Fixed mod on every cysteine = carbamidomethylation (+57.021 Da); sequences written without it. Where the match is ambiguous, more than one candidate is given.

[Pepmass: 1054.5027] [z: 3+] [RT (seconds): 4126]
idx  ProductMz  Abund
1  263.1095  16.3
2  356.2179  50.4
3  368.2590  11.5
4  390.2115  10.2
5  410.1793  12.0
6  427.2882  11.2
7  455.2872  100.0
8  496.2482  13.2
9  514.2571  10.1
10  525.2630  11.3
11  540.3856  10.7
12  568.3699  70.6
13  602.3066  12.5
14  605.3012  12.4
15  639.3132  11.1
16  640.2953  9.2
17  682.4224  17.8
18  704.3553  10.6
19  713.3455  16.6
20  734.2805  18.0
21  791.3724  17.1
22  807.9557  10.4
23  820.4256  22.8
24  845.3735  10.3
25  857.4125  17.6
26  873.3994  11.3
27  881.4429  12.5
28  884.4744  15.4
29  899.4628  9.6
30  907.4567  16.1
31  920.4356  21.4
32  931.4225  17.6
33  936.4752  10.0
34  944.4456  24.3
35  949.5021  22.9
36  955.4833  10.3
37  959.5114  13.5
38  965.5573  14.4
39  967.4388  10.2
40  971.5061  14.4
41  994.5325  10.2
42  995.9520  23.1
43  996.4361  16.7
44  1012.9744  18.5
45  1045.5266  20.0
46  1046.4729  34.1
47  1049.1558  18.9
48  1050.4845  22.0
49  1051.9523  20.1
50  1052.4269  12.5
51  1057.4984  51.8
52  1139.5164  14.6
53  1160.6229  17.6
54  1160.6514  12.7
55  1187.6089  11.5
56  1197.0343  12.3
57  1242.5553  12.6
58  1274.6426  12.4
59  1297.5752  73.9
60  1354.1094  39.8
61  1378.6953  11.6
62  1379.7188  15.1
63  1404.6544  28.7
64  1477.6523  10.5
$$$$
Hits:
1. ILEVINSDSVTGAMEYYSAYVQDVHTEK (confidence 0.90)
Modifications: none
Elemental formula: C139H213N33O49S
Precursor mass error: -1.5 ppm
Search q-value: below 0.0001
Measured neutral mass: 3160.486 Da
Stretches of unproven order: I1-E3, A13-Y20, V21-V24, H25-K28
Labelled peaks: 356.22 = b3; 455.29 = b4; 496.25 = y4-H2O; 514.26 = y4; 568.37 = b5; 682.42 = b6; 884.47 = b8; 955.48 = y8; 967.44 = y16²⁺; 971.51 = b9; 995.95 = y17²⁺; 1046.47 = y18²⁺; 1139.52 = y20²⁺; 1197.03 = y21²⁺; 1297.58 = y23²⁺; 1354.11 = y24²⁺

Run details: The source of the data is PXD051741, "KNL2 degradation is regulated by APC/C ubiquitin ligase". Organism: Arabidopsis thaliana. Recorded for this sample: extract: IgG bead affinity purification, in-gel tryptic digest. Peptides were produced with trypsin as the protease. Run on maXis.